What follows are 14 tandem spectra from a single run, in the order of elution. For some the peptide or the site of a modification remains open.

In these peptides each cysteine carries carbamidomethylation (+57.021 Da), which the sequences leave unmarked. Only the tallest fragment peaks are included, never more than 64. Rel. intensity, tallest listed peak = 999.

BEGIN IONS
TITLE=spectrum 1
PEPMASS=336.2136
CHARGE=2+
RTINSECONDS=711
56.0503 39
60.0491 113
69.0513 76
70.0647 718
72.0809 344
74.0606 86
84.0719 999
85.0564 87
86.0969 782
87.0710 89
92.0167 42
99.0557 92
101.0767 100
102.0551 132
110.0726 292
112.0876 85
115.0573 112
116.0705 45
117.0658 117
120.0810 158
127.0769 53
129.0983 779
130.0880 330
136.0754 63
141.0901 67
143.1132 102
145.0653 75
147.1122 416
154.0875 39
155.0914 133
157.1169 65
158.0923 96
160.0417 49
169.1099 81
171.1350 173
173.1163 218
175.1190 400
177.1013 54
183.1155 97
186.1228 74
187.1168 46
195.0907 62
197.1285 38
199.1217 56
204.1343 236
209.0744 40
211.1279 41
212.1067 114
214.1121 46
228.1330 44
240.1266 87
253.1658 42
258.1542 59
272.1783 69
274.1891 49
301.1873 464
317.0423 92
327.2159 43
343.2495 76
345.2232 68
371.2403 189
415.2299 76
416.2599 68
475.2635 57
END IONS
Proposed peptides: unknown
Measured neutral mass: 670.413 Da

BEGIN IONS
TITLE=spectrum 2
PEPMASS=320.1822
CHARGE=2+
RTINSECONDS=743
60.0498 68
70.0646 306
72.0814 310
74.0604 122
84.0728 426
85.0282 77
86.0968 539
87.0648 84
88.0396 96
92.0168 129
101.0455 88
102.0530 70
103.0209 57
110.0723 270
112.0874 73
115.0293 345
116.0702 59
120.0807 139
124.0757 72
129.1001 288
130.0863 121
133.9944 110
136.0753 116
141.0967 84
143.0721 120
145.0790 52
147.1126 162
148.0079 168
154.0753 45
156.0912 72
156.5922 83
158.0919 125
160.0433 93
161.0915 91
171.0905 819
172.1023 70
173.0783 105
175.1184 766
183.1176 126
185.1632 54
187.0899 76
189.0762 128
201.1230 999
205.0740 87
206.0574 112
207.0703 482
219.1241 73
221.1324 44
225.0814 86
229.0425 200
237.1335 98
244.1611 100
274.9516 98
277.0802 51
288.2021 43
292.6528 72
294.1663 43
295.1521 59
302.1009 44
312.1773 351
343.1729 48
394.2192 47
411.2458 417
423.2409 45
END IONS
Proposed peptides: unassigned
Measured neutral mass: 638.350 Da

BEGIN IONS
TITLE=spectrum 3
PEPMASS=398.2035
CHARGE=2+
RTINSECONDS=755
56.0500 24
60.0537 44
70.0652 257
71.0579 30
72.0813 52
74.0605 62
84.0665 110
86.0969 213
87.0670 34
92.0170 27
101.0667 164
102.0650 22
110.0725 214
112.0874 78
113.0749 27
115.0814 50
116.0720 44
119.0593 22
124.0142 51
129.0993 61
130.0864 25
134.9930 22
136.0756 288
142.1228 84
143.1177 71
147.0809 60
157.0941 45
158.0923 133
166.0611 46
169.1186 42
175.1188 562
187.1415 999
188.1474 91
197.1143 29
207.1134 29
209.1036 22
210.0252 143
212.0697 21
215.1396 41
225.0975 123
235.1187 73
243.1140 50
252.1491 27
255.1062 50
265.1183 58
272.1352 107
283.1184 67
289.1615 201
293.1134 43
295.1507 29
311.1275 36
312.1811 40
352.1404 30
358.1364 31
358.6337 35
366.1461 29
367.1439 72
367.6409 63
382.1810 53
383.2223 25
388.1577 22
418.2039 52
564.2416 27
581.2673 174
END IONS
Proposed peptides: not identified
Measured neutral mass: 794.392 Da

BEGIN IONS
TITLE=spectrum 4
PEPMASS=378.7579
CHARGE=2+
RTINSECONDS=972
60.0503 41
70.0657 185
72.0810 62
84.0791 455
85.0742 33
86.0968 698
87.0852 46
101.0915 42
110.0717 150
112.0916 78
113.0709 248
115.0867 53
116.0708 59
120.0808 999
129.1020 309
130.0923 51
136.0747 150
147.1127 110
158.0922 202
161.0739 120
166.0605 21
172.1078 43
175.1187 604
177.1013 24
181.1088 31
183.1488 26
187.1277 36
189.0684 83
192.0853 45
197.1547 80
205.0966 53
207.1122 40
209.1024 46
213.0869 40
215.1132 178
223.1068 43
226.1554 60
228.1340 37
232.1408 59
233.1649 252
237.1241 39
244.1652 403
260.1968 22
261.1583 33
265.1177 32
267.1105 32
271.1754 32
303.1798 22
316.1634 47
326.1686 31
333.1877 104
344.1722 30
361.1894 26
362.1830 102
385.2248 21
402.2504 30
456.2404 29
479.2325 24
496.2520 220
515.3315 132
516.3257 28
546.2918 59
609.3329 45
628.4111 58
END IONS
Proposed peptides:
#1 KILGAVR (prob. 75%)
Measured neutral mass: 755.501 Da
Ion assignments:
- imm(L/I), 86.0968
- y1, 175.1187
- b5-H2O++, 233.1649
- y1-NH3, 158.0922
- y5, 515.3315
- imm(V), 72.0810
- y6, 628.4111
- int GAV, 228.1340
- y4, 402.2504
- y4-NH3, 385.2248

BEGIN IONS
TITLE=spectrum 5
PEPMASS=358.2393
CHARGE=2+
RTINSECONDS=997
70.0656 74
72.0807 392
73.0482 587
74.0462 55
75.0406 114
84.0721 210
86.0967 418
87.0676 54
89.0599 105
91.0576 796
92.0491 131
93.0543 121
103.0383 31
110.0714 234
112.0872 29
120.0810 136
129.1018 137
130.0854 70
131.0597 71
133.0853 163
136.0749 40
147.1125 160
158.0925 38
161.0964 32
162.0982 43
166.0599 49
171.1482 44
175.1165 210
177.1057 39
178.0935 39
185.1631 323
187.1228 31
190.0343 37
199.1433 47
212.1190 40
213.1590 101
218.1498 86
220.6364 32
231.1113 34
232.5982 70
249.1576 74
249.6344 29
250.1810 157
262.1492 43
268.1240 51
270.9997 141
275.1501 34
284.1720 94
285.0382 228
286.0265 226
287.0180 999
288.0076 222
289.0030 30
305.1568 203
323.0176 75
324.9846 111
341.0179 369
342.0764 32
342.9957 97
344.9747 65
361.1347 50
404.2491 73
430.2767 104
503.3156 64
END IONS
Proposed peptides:
#1 VLVVSAK (prob. 25%)
#2 LVVSGIK (prob. 5%)
Different peptides fit this precursor.
Measured neutral mass: 714.464 Da
Ion assignments, taking the likeliest candidate:
- imm(L/I), 86.0967
- imm(V), 72.0807
- a2, 185.1631
- y1, 147.1125
- y1-H2O, 129.1018
- b2, 213.1590
- y2, 218.1498
- y4, 404.2491
- y1-NH3, 130.0854
- y5, 503.3156

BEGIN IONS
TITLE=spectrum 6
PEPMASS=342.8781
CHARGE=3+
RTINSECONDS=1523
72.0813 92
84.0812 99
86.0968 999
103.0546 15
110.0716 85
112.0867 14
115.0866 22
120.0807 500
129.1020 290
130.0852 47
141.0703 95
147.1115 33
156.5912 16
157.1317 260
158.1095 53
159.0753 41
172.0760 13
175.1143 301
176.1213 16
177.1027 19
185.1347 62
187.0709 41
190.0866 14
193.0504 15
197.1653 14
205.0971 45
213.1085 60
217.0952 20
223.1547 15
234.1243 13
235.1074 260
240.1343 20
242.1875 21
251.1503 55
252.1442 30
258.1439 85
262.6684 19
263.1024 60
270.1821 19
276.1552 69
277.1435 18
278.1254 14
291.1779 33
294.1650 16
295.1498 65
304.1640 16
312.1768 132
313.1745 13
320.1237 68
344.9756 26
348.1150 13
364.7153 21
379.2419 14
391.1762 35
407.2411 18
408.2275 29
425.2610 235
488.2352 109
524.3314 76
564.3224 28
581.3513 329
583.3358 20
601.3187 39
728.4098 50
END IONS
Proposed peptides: unidentified
Measured neutral mass: 1025.612 Da

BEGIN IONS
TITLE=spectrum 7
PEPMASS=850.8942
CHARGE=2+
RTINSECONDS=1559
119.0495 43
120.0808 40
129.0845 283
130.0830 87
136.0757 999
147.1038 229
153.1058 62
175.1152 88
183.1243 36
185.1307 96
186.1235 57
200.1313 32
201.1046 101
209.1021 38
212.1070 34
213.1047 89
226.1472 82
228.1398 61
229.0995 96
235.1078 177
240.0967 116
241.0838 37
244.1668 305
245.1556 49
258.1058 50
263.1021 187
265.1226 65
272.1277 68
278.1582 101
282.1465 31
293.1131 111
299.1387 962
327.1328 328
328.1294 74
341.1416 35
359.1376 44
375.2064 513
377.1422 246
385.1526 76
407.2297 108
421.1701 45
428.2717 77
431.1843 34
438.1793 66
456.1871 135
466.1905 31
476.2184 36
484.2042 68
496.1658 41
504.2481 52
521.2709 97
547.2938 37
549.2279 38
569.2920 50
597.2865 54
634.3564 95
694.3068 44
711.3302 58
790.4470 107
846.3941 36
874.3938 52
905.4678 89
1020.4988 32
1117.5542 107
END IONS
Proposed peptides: no reliable match
Measured neutral mass: 1699.774 Da

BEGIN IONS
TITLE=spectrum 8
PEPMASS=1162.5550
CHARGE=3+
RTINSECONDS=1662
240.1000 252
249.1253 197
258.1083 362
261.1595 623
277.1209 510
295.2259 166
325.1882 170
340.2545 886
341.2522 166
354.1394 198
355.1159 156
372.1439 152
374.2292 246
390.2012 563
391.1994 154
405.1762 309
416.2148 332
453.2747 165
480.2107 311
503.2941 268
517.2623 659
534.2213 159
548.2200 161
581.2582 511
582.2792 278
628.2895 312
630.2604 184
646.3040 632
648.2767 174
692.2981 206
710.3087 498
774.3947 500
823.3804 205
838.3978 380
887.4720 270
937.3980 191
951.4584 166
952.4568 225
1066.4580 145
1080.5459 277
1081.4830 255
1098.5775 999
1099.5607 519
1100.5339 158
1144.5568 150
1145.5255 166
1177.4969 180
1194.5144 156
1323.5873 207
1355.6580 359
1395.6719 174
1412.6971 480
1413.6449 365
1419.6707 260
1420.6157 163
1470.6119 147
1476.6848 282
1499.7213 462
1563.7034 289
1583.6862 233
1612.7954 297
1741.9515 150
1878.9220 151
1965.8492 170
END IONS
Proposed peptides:
#1 IIIFEQENFQGHSHELSGPCPNLKETGM[Oxidation]EK (prob. 90%)
Chemical formula: C151H233N41O50S2; Explained intensity: 49%; Species: Mus musculus; Measured neutral mass: 3484.643 Da
Ion assignments:
- y10-CH4SO, 1098.5775
- b3, 340.2545
- y5-CH4SO, 517.2623
- y6-CH4SO, 646.3040
- int IFE, 390.2012
- y5, 581.2582
- y7-CH4SO, 774.3947
- y6, 710.3087
- y14-CH4SO, 1499.7213
- y7, 838.3978
- y12-CH4SO, 1355.6580
- y4-CH4SO, 416.2148
- y4, 480.2107
- y3-H2O, 405.1762
- y15-CH4SO, 1612.7954
- y14, 1563.7034
- y13, 1476.6848
- y12, 1419.6707
- y6-H2O, 692.2981
- int SHE, 354.1394
- int PNL, 325.1882
- int FEQE, 534.2213
- y10-H2O, 1144.5568

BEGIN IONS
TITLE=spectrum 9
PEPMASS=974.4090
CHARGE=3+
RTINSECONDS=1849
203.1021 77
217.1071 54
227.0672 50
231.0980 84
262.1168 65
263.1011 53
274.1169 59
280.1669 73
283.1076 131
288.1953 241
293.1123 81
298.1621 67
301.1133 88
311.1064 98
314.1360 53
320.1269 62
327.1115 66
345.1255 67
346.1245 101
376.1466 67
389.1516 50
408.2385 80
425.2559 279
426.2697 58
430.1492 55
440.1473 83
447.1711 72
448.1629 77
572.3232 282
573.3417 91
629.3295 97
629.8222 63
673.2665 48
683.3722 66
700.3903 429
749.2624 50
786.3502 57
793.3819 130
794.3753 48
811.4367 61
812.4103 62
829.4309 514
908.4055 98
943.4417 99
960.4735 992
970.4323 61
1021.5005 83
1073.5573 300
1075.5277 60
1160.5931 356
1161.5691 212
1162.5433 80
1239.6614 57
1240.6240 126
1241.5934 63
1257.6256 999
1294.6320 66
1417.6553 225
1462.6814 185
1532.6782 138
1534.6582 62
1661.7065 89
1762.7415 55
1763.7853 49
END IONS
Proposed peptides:
#1 GDFNGQM[Oxidation]YETTEDCPSIMEQFHLR (prob. 90%)
Chemical formula: C123H181N33O44S3; Explained intensity: 69%; Species: Mus musculus; Measured neutral mass: 2920.205 Da
Ion assignments:
- y10, 1257.6256
- y7, 960.4735
- y6, 829.4309
- y5, 700.3903
- y9, 1160.5931
- y8, 1073.5573
- y4, 572.3232
- y3, 425.2559
- y11, 1417.6553
- y12, 1532.6782
- y10-NH3, 1240.6240
- int TED, 346.1245
- y7-NH3, 943.4417
- int M[Oxidation]Y, 311.1064
- y10++, 629.3295
- int ET, 231.0980
- int M[Oxidation]YE, 440.1473
- int YE, 293.1123
- y3-NH3, 408.2385
- int TT, 203.1021
- int TTED, 447.1711
- int CPS, 345.1255
- y5-NH3, 683.3722
- int CPS-H2O, 327.1115
- int FN, 262.1168
- y6-NH3, 812.4103
- b3, 320.1269
- y6-H2O, 811.4367
- int DF, 263.1011
- int MEQ, 389.1516
- b7-NH3, 749.2624

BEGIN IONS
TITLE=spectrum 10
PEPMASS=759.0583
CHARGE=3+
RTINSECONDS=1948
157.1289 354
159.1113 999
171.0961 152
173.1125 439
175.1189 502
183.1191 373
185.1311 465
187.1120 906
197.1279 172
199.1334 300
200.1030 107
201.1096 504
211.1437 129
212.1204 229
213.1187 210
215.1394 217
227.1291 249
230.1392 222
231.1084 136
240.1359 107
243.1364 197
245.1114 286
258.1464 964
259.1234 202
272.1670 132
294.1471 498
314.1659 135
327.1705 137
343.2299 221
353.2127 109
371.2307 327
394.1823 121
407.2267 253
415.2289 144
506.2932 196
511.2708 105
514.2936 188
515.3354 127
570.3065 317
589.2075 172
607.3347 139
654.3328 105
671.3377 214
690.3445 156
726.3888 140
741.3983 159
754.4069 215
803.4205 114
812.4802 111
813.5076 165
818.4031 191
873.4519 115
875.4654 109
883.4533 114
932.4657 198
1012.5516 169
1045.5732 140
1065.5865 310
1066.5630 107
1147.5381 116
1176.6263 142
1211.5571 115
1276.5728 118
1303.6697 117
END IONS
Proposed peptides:
#1 SVAILTSGVTAGAAEEFTYIM[Oxidation]K (prob. 90%)
Chemical formula: C101H163N23O34S; Explained intensity: 29%; Species: Mus musculus; Measured neutral mass: 2274.153 Da
Ion assignments:
- a2, 159.1113
- b3, 258.1464
- y2, 294.1471
- b4, 371.2307
- y4, 570.3065
- y3, 407.2267
- y5, 671.3377
- y6, 818.4031
- y5-H2O++, 327.1705
- y9, 1147.5381
- y7-CH4SO, 883.4533
- b4-H2O, 353.2127
- b3-H2O, 240.1359
- int AGA, 200.1030

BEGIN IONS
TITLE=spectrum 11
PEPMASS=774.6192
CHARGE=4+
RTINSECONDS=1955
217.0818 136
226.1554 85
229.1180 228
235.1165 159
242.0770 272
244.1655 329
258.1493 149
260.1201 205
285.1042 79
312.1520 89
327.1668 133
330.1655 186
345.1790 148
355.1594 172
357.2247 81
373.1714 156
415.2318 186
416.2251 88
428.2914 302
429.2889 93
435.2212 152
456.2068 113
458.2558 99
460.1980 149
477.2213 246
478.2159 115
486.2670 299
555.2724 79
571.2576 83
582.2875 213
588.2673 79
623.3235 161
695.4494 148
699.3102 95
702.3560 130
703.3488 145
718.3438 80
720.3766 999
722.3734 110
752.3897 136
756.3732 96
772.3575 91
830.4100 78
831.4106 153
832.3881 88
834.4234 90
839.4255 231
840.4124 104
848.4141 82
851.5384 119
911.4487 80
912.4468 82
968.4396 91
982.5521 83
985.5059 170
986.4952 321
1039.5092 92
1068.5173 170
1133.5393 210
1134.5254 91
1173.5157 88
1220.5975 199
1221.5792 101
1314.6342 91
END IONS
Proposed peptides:
#1 TVLDSGISELM[Oxidation]THMWFVM[Oxidation]HQPHAGNPK (prob. 35%)
#2 TVLDSGISELMTHM[Oxidation]WFVM[Oxidation]HQPHAGNPK (prob. 30%)
#3 TVLDSGISELM[Oxidation]THM[Oxidation]WFVMHQPHAGNPK (prob. 25%)
Same sequence; the site is what is uncertain.
Species: Mus musculus; Measured neutral mass: 3094.448 Da
Ion assignments, taking the likeliest candidate:
- y7, 720.3766
- y2, 244.1655
- y5, 486.2670
- int PHAGN, 477.2213
- y4, 415.2318
- int ISE, 330.1655
- y9, 985.5059
- y6, 623.3235
- int LDSG, 373.1714
- y8-NH3, 831.4106
- int SGIS, 345.1790
- y7-NH3, 703.3488
- y2-H2O, 226.1554
- y14++, 848.4141
- b6-H2O, 555.2724

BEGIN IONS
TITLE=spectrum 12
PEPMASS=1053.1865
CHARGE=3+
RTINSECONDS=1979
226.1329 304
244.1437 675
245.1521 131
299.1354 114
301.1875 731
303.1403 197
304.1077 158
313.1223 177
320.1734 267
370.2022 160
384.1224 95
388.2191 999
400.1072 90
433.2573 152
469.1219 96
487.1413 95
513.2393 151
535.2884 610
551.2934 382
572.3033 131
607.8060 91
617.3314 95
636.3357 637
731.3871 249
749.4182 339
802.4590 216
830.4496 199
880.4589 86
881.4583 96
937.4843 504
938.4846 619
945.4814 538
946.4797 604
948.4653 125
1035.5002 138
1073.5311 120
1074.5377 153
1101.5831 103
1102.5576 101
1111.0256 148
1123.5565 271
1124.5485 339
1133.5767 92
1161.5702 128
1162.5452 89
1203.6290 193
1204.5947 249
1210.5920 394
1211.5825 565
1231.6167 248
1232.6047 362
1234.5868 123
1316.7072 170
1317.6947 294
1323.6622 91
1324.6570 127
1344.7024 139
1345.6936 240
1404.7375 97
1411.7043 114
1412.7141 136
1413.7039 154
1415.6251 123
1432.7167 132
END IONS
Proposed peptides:
#1 RYRLPSNVDQSALSCSLSADGMLTFSGPK (prob. 90%)
Chemical formula: C134H217N39O45S2; Explained intensity: 38%; Species: Mus musculus; Measured neutral mass: 3156.538 Da
Ion assignments:
- y4, 388.2191
- y3, 301.1875
- y6, 636.3357
- y5, 535.2884
- y9, 937.4843
- y12, 1210.5920
- b9++, 551.2934
- y7, 749.4182
- y11, 1123.5565
- b2, 320.1734
- int YRL, 433.2573
- b20++, 1111.0256
- y13 isotope, 1324.6570
- int PSN, 299.1354
- b9, 1101.5831
- y8 isotope, 881.4583
- y13, 1323.6622
- y8, 880.4589

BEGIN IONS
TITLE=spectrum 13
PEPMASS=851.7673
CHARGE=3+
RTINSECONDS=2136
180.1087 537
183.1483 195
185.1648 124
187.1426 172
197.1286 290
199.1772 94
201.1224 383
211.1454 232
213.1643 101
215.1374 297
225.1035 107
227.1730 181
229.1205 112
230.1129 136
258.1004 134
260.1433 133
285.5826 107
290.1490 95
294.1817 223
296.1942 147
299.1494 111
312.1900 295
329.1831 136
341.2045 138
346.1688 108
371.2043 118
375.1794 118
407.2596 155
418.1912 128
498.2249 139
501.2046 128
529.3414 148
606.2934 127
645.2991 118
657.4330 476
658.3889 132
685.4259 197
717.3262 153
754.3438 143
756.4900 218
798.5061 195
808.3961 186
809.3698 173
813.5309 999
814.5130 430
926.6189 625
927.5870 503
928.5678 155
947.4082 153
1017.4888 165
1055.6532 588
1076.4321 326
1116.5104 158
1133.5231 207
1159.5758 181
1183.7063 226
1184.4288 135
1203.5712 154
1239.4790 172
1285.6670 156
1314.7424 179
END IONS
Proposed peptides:
#1 LM[Oxidation]ESHGFEEYMKELGVGLALRK (prob. 85%)
Chemical formula: C113H181N29O34S2; Explained intensity: 28%; Species: Mus musculus; Measured neutral mass: 2552.280 Da
Ion assignments:
- y8, 813.5309
- y9, 926.6189
- y10, 1055.6532
- y6, 657.4330
- b9, 1076.4321
- b2-CH4SO, 197.1286
- b10, 1239.4790
- b8, 947.4082

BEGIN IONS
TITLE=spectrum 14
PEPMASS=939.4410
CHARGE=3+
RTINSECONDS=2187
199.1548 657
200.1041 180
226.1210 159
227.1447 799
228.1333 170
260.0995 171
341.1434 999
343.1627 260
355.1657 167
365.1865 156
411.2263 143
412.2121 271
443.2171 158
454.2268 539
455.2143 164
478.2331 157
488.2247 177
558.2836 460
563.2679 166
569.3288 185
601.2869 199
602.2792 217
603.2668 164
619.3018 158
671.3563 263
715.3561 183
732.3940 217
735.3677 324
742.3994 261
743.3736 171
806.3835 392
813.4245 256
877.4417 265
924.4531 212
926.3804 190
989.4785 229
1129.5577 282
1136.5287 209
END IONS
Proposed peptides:
#1 ILLDNYCFPENLMGMQAAIEQAM[Oxidation]K (prob. 90%)
Chemical formula: C122H194N30O38S4; Explained intensity: 22%; Species: Mus musculus; Measured neutral mass: 2815.301 Da
Ion assignments:
- y5-CH4SO, 558.2836
- y6, 735.3677
- y11-CH4SO, 1129.5577
- y8, 877.4417
- b6, 732.3940
- b9, 1136.5287
- b5, 569.3288
- b6-NH3, 715.3561
- y3, 365.1865

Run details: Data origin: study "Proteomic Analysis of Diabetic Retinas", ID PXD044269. The sample originates from Mus musculus. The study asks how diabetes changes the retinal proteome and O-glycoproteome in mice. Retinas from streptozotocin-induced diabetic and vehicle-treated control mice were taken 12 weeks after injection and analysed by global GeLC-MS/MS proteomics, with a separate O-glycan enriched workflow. Experimental condition: strain: C57BL/6J; material: retina; extract: global proteome (no glycan enrichment). The enzyme used for digestion was trypsin. Instrument | LTQ Orbitrap Velos.